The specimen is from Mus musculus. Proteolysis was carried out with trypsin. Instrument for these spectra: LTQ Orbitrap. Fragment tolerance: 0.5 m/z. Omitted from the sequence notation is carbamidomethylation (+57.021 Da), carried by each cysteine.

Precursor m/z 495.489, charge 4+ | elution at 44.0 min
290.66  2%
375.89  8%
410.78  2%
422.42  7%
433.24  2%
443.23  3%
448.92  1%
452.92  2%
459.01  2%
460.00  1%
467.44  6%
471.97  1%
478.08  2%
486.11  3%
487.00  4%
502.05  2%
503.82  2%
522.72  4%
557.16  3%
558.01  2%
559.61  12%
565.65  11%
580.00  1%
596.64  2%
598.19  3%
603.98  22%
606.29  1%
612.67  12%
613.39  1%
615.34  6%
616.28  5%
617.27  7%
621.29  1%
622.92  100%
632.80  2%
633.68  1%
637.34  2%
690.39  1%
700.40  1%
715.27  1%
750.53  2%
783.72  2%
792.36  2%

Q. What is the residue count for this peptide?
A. It has 16 residues.

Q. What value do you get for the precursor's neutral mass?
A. A neutral mass of 1977.927 Da follows from (m/z − 1.00728) × 4.

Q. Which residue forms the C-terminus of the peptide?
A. R, that is, arginine.

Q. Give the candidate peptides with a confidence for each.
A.
  IGDQWDK[+6.0201]QHDLGHMMR[+6.0201] (confidence 99%)

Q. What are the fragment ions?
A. {"y3+": 443.23, "y4++": 290.66, "y6++": 375.89, "y14+++": 603.98, "y15+++": 622.92, "b10++": 615.34, "y13-H2O+++ or y13-NH3+++": 559.61, "y9++ or y13+++": 565.65}

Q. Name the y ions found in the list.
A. y3, y4, y6, y14 and y15.

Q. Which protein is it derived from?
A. Fibronectin (Fn1, P11276), residues 480 to 495.